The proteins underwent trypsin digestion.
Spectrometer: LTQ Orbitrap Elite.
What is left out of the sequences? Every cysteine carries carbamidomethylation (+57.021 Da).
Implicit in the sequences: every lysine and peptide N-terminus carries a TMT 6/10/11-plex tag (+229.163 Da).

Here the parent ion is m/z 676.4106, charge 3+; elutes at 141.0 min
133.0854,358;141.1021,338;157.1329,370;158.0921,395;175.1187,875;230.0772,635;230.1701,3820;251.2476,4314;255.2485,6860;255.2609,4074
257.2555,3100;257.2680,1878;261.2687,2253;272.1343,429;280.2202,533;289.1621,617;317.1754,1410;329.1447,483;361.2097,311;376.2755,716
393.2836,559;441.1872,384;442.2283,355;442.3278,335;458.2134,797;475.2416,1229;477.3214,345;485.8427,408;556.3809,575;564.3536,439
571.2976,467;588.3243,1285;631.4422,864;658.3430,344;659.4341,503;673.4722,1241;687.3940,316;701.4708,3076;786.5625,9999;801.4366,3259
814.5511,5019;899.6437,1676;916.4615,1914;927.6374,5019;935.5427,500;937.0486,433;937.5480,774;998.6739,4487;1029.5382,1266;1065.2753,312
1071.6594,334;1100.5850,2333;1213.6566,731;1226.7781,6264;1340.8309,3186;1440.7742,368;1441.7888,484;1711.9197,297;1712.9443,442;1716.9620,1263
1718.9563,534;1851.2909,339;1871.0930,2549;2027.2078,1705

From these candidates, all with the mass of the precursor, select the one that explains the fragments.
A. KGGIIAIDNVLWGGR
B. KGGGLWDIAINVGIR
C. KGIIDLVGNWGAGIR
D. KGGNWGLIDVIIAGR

Choice A, KGGIIAIDNVLWGGR. Matched ions (b and y): 18 for A, 3 for B, 2 for C and 3 for D.

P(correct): 0.99
Annotation:
158.0921 y1-NH3+
175.1187 y1+
230.0772 int. DN
230.1701 intact tag
272.1343 y3-NH3+
289.1621 y3+
329.1447 int. DNV
442.2283 int. IDNV
458.2134 y4-NH3+
475.2416 y4+
556.3809 b7++
571.2976 y5-NH3+
588.3243 y5+
673.4722 a3+
687.3940 y6+
701.4708 b3+
786.5625 a4+
801.4366 y7+
814.5511 b4+
899.6437 a5+
916.4615 y8+
927.6374 b5+
998.6739 b6+
1029.5382 y9+
1100.5850 y10+
1213.6566 y11+
1226.7781 b8+
1340.8309 b9+
1440.7742 y14+
1441.7888 y14+ M+1
2027.2078 parent+